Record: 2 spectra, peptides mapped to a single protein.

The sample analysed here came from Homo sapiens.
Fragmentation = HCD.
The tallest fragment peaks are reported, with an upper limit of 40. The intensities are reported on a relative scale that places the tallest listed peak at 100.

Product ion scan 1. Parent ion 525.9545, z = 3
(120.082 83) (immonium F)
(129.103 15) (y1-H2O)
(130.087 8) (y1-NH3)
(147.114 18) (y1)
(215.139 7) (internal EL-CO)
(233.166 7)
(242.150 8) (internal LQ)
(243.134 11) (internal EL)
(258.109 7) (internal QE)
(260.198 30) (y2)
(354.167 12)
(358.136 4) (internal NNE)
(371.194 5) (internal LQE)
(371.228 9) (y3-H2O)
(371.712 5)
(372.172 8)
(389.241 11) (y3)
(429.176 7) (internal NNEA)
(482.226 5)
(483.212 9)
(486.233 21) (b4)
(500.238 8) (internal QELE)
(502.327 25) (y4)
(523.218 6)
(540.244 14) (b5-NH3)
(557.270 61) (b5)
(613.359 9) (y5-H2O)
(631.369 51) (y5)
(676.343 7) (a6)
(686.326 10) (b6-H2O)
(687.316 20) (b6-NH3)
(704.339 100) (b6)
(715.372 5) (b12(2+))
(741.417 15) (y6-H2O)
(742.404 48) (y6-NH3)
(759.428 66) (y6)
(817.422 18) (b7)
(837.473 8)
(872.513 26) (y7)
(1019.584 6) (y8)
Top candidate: KNNEAFLQELELK
How sure: very strong
Also possible: nothing close

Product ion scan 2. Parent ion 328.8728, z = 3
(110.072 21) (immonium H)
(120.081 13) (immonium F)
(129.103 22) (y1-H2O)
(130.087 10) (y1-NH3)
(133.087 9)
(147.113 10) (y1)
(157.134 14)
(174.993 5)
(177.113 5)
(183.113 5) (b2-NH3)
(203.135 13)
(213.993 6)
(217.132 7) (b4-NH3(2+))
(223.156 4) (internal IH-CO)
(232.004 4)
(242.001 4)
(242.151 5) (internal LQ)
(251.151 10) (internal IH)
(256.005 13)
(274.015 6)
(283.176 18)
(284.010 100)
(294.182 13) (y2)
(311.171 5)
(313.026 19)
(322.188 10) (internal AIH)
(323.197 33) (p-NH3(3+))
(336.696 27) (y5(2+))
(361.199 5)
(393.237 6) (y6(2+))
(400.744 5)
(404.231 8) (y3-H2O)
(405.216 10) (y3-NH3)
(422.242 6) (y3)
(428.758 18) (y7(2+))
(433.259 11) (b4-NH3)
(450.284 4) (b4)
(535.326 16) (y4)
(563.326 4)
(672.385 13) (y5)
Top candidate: KAIHLQFK
How sure: very strong
Also possible: nothing close

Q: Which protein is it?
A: CCN family member 3 (CCN3, P48745).

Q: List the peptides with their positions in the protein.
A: KAIHLQFK (272-279), KNNEAFLQELELK (339-351).

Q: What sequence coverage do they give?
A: The peptides include 21 of the 357 residues of the protein (6%).